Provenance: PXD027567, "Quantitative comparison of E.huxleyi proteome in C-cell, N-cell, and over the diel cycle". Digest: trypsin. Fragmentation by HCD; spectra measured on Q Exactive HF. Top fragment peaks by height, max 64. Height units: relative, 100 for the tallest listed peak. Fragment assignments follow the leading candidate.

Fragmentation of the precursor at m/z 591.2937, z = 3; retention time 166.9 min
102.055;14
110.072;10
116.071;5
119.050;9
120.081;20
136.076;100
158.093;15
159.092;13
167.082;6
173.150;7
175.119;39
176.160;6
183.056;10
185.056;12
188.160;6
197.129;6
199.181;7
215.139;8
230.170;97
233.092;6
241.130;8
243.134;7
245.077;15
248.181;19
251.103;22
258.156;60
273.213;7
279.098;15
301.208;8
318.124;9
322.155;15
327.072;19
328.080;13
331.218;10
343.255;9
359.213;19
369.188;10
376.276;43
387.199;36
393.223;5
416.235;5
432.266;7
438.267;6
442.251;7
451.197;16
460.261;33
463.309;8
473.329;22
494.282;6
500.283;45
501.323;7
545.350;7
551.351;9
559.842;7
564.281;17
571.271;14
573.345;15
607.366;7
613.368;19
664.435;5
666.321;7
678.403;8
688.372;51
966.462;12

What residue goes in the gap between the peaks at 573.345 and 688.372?
The gap comes to 115.027. The residue that fits is aspartate (D), residue mass 115.027.

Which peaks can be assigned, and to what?
102.055 = imm E, 136.076 = imm Y, 158.093 = y1-NH3, 175.119 = y1, 230.170 = intact tag, 258.156 = y2-CH4SO, 322.155 = y2, 331.218 = a1, 359.213 = b1, 387.199 = y3-CH4SO, 432.266 = a2, 442.251 = b2-H2O, 451.197 = y3, 460.261 = b2, 500.283 = y4-CH4SO, 545.350 = a3, 564.281 = y4, 573.345 = b3, 613.368 = y5-CH4SO, 688.372 = b4, 966.462 = b6

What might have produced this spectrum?
(+229.16)-ETIDYDELLEM(+15.99)R, very high

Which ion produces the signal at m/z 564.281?
The signal at m/z 564.281 is annotated y4: the last 4 residues (LEMR), charge 1+.

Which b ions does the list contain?
b1, b2, b3, b4 and b6.